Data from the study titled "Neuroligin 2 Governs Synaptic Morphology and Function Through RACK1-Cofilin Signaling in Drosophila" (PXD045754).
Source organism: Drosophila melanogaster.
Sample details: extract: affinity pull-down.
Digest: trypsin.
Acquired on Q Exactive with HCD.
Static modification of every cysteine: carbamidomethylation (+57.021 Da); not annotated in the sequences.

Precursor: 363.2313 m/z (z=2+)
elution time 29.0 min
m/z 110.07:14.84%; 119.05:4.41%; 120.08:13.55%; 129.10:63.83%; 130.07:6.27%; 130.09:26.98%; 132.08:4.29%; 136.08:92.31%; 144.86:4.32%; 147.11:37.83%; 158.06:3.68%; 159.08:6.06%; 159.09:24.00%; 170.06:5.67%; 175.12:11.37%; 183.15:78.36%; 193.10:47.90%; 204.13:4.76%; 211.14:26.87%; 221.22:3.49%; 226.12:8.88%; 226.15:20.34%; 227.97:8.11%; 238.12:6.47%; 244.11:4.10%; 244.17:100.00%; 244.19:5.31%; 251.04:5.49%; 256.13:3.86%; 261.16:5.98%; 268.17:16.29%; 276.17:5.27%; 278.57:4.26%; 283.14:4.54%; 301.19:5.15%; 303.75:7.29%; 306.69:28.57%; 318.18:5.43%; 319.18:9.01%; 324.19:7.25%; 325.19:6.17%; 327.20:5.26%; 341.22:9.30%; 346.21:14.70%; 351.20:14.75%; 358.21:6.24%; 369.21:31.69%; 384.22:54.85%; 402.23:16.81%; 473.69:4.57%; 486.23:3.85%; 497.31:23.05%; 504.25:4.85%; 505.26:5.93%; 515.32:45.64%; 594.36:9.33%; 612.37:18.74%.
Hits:
1) IPLGTPK (confidence 0.95)
Theoretical neutral mass: 724.4483 Da | Precursor error: -0.4 ppm | Backbone bonds with an ion: 5 of 6 | From protein: DNA-binding protein modulo (mod, P13469) | Taxon: Drosophila melanogaster | Stretches of unproven order: G4-T5
What each peak is:
m/z 110.07:14.84% = ?; 119.05:4.41% = ?; 120.08:13.55% = ?; 129.10:63.83% = y(1)-H2O; 130.07:6.27% = ?; 130.09:26.98% = y(1)-NH3; 132.08:4.29% = ?; 136.08:92.31% = ?; 144.86:4.32% = ?; 147.11:37.83% = y(1); 158.06:3.68% = ?; 159.08:6.06% = ?; 159.09:24.00% = ?; 170.06:5.67% = ?; 175.12:11.37% = ?; 183.15:78.36% = a(2); 193.10:47.90% = ?; 204.13:4.76% = ?; 211.14:26.87% = b(2); 221.22:3.49% = ?; 226.12:8.88% = ?; 226.15:20.34% = y(2)-H2O; 227.97:8.11% = ?; 238.12:6.47% = internal GTP-H2O; 244.11:4.10% = ?; 244.17:100.00% = y(2); 244.19:5.31% = ?; 251.04:5.49% = ?; 256.13:3.86% = internal GTP; 261.16:5.98% = ?; 268.17:16.29% = internal PLG; 276.17:5.27% = ?; 278.57:4.26% = ?; 283.14:4.54% = ?; 301.19:5.15% = ?; 303.75:7.29% = ?; 306.69:28.57% = y(6)++; 318.18:5.43% = ?; 319.18:9.01% = ?; 324.19:7.25% = ?; 325.19:6.17% = ?; 327.20:5.26% = y(3)-H2O; 341.22:9.30% = ?; 346.21:14.70% = ?; 351.20:14.75% = ?; 358.21:6.24% = ?; 369.21:31.69% = internal PLGT; 384.22:54.85% = y(4)-H2O; 402.23:16.81% = y(4); 473.69:4.57% = ?; 486.23:3.85% = ?; 497.31:23.05% = y(5)-H2O; 504.25:4.85% = ?; 505.26:5.93% = ?; 515.32:45.64% = y(5); 594.36:9.33% = y(6)-H2O; 612.37:18.74% = y(6).